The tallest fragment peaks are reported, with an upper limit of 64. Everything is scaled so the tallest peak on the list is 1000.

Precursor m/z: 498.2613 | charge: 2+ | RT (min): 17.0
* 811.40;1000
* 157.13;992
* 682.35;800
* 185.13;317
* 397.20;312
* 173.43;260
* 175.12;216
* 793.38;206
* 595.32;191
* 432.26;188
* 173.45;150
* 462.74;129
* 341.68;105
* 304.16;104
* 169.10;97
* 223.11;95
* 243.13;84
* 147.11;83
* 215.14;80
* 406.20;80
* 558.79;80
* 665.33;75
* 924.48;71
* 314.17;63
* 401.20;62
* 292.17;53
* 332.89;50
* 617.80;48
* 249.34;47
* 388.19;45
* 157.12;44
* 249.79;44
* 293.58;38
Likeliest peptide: ALESYKER, probability 99%
Formula: C43H70N12O15
Mass error: -0.3 ppm
Protein: Carbon monoxide dehydrogenase (cooS, Q18CR1)
Position in protein: 384-391
Order not fixed by the main ion series: none
Peak annotations:
175.12: y1
304.16: y2
432.26: y3
595.32: y4
682.35: y5
341.68: y5++
811.40: y6
406.20: y6++
924.48: y7
462.74: y7++
185.13: b2
314.17: b3
401.20: b4
665.33: y5-NH3
793.38: y6-H2O
397.20: y6-H2O++
157.13: a2
215.14: internal LE-CO
243.13: internal LE
292.17: internal YK

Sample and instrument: Sample: Clostridioides difficile 630. RNA-binding proteins of Clostridium difficile strain 630 were captured from cell lysate with biotinylated bait RNAs on streptavidin beads and identified by mass spectrometry. Bait RNAs coupled to adaptor-biotin streptavidin Dynabeads M-270; lysate applied, washed, eluted with LDS sample buffer; LC-MS/MS on Orbitrap Fusion. Sample conditions: strain: 630; material: cell lysate; extract: RNA-bait pull-down eluate (streptavidin beads). The sample was digested using trypsin. How were the spectra acquired? On Orbitrap Fusion, using HCD.